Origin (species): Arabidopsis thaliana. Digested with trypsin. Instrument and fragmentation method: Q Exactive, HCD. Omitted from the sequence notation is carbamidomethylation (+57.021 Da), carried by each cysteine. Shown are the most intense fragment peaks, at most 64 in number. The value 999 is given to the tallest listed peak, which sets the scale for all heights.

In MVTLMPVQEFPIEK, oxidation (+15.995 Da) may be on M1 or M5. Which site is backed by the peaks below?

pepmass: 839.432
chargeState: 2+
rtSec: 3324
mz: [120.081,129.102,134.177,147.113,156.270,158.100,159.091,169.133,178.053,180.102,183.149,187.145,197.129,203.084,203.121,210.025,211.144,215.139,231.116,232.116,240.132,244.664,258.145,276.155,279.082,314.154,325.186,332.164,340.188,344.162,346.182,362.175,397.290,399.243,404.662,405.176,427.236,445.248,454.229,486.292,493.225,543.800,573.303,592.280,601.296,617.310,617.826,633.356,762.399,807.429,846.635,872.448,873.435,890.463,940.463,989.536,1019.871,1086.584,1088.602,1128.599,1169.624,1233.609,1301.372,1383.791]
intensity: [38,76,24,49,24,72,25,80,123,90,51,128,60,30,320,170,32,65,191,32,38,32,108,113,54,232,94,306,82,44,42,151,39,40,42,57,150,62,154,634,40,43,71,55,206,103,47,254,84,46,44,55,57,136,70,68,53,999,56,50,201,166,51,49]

The site turns out to be M5: MVTLM[Oxidation]PVQEFPIEK. Agreement with b2 at 231.116, b3 at 332.164 and y10 at 1233.609 is found for M5 but not for M1.

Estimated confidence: confident, 99%
Identified fragments: y1 = 147.113, y2 = 276.155, y4 = 486.292, y5 = 633.356, y6 = 762.399, y7 = 890.463, y8 = 989.536, y9 = 1086.584, y9^2 = 543.800, y10 = 1233.609, y10^2 = 617.310, b2 = 231.116, b3 = 332.164, b4 = 445.248, b5 = 592.280, y1-18 = 129.102, y2-18 = 258.145, y7-18 = 872.448, y7-17 = 873.435, y10-64 = 1169.624, b3-18 = 314.154, b4-18 = 427.236, a2 = 203.121, precursor-64^2 = 807.429, int(PV-28) = 169.133, int(PI-28) = 183.149, int(TL-28) = 187.145, int(PV) = 197.129, int(PI) = 211.144, int(TL) = 215.139, int(PVQ) = 325.186, int(PIE) = 340.188, int(M[Oxidation]PV) = 344.162, int(TLM[Oxidation]) = 362.175, int(QEF) = 405.176, int(PVQE) = 454.229, int(PVQEF) = 601.296, F immonium = 120.081